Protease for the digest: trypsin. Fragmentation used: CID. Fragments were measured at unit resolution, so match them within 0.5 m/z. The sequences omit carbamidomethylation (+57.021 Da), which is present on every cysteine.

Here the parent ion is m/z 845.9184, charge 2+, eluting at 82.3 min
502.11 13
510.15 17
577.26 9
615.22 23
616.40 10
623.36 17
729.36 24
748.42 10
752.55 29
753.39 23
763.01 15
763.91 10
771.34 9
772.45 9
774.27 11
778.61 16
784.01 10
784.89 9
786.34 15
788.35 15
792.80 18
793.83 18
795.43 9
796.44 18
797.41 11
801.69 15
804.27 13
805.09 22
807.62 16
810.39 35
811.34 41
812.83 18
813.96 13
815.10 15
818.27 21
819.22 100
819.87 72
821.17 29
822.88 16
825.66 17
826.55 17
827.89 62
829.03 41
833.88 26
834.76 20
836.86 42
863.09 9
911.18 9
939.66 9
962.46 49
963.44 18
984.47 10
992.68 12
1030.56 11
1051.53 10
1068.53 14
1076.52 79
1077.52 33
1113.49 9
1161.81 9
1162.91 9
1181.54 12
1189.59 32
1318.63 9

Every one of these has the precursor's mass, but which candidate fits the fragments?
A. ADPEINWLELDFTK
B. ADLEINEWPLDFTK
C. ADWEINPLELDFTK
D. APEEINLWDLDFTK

ADWEINPLELDFTK, labeled C. The b and y ions that match come to 9 for A, 7 for B, 15 for C and 5 for D.

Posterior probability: 99%
Marked peaks: 502.11 is b4; 510.15 is y4; 615.22 is b5; 616.40 is b5 isotope; 623.36 is y5; 729.36 is b6; 810.39 is y13(2+); 836.86 is p-H2O(2+); 962.46 is y8; 963.44 is y8 isotope; 1068.53 is b9; 1076.52 is y9; 1077.52 is y9 isotope; 1181.54 is b10; 1189.59 is y10; 1318.63 is y11